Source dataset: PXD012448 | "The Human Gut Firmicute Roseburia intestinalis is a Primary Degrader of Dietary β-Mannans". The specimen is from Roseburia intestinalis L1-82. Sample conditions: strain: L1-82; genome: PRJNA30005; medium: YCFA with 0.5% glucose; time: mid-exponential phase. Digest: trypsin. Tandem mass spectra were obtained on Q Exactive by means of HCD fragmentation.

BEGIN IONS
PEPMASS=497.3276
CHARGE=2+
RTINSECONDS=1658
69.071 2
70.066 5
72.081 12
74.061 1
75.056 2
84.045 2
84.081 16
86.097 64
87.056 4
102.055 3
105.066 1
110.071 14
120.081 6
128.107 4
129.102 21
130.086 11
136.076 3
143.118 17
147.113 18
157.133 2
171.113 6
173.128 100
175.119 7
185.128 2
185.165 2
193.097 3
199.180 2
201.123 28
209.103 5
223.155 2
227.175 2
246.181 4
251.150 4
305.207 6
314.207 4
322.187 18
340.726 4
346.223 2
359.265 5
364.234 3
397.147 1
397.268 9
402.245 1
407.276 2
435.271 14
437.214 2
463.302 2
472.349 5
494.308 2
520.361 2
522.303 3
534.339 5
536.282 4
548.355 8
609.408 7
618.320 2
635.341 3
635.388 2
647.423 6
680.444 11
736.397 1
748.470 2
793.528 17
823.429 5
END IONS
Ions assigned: 147.113 [y1 +K], 246.181 [y2 +V], 359.265 [y3 +L], 472.349 [y4 +I], 609.408 [y5 +H], 305.207 [y5++], 680.444 [y6 +A], 340.726 [y6++], 793.528 [y7 +L], 397.268 [y7++], 201.123 [b2 +SI], 314.207 [b3 +L], 522.303 [b5 +AH], 635.388 [b6 +I], 748.470 [b7 +L], 129.102 [y1-H2O], 130.086 [y1-NH3], 173.128 [a2], 494.308 [a5], 157.133 [LA-CO internal], 185.128 [LA internal], 199.180 [IL-CO internal], 209.103 [AH internal], 223.155 [HI-CO internal], 227.175 [IL internal], 251.150 [HI internal], 322.187 [LAH internal], 364.234 [HIL internal], 435.271 [ILAH internal], 463.302 [HILV internal], 72.081 [immonium V], 84.081 [immonium K-NH3], 86.097 [immonium L/I], 110.071 [immonium H]
Plausible peptides:
  SILAHILVK (0.99)
Chemical formula: C47H84N12O11
Theoretical neutral mass: 992.6383 Da
Precursor mass error: +2.4 ppm
Matched intensity: 79%
Order not shown by the fragments: S1-I2
Looks chimeric with: GISTVVFDR (2+, m/z 497.27): 171.113 [b2], 175.119 [y1], 437.214 [y3], 536.282 [y4], 736.397 [y6], 823.429 [y7]